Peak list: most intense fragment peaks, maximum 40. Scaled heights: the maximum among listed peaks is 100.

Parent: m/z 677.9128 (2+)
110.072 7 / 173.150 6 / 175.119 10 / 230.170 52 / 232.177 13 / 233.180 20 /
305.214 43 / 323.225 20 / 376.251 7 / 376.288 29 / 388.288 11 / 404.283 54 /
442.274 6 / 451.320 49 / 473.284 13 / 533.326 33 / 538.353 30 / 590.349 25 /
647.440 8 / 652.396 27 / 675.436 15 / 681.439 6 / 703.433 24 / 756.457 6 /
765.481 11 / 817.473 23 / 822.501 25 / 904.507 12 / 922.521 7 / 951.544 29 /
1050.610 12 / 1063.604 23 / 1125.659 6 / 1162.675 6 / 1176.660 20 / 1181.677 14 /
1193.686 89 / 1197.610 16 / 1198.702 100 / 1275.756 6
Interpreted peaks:
y1 +K[TMTpro]	451.320
y2 +S	538.353
y3 +N	652.396
y4 +L	765.481
y5 +G	822.501
y6 +Q[Deamidated]	951.544
b1 +[TMTpro]-V	404.283
b2 +Q[Deamidated]	533.326
b3 +G	590.349
b4 +L	703.433
b5 +N	817.473
b6 +S	904.507
a1	376.288
a4	675.436
intact tag	305.214
Proposed sequence: [TMTpro]-VQ[Deamidated]GLNSK[TMTpro]
Certainty: 99%
Could also be: n/a
Mods: a TMTpro tag on the N-terminus, deamidation on Q2 and a TMTpro tag on K7 | Molecular formula: C47[13C]14H105N11[15N]4O18 | Calculated mass: 1353.8113 Da | Precursor mass error: -0.2 ppm | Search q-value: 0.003 | Protein: Filamin-C (FLNC, Q14315) | Location: 971-977 | Protein's organism: Homo sapiens | Measured neutral mass: 1353.811 Da

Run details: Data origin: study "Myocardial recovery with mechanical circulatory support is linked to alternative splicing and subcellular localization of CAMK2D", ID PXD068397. This one is from Homo sapiens. The peptides come from proteins digested with trypsin. Spectra were acquired on Q Exactive HF-X. Fragment peaks have been charge-reduced to 1+ wherever their charge could be determined.